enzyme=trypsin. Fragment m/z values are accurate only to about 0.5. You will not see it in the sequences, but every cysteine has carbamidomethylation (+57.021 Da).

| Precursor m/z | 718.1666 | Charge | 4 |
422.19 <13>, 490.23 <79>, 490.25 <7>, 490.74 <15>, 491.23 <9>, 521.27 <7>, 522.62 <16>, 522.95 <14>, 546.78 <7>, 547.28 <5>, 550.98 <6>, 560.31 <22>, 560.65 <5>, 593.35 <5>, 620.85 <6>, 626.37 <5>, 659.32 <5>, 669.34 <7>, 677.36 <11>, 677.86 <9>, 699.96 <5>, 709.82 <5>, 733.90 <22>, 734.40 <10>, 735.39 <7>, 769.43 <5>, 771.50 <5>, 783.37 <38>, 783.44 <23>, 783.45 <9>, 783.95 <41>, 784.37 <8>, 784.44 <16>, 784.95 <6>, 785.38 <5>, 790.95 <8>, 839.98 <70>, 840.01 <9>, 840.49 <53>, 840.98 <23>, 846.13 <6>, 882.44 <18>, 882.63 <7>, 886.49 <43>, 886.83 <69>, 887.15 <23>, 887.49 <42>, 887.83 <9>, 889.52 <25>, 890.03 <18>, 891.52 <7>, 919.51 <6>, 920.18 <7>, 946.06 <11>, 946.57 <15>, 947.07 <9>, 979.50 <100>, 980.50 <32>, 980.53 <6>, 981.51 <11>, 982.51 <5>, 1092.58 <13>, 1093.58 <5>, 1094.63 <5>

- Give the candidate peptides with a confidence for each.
  IVPEIMAKAKAKGVEIVLPVDFVTSSK, probability 99%

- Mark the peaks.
  422.19  y4
490.23  y9++
521.27  y5
522.95  b15+++
546.78  y10++
669.34  b13++
783.37  y7
783.95  b15++ or b22+++
839.98  b16++
882.44  y8
886.83  y25+++
889.52  b17++
946.57  b18++
979.50  y9
980.50  y9 13C
1092.58  y10
1093.58  y10 13C